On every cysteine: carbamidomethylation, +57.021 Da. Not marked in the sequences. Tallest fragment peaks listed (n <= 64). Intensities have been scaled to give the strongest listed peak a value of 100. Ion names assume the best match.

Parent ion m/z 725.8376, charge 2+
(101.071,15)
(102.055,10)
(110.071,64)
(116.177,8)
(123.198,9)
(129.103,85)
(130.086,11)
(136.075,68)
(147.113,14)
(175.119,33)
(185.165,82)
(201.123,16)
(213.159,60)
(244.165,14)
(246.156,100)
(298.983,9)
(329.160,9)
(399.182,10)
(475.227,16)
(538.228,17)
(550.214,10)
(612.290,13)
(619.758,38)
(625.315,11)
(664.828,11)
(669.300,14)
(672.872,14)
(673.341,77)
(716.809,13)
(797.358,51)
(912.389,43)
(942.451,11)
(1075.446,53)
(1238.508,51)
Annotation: 246.156 (y2) | 185.165 (a2) | 136.075 (immonium Y) | 110.071 (immonium H) | 213.159 (b2) | 1075.446 (y9) | 797.358 (y7) | 1238.508 (y10) | 912.389 (y8) | 619.758 (y10++) | 175.119 (y1) | 538.228 (y9++) | 475.227 (y4) | 101.071 (immonium Q) | 669.300 (y11++) | 612.290 (y5) | 399.182 (y7++)
ID: IVYYDGQHNDAR [near certain, 99%]
Modifications: none
Chemical formula: C63H91N19O21
Bond coverage: 9 of 11
Protein: Glycerol-3-phosphate dehydrogenase, mitochondrial (GPD2, P43304)
Residues: 216-227
Species: Homo sapiens
Stretches of unproven order: G6-Q7, N9-D10

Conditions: Taxon: Homo sapiens. The sample: run type: fraction series; strain: Hep3B; material: cells; health: hepatocellular carcinoma; method: Q Exactive, data-dependent LC-MS/MS; fraction: fraction 23. Fragmented by HCD.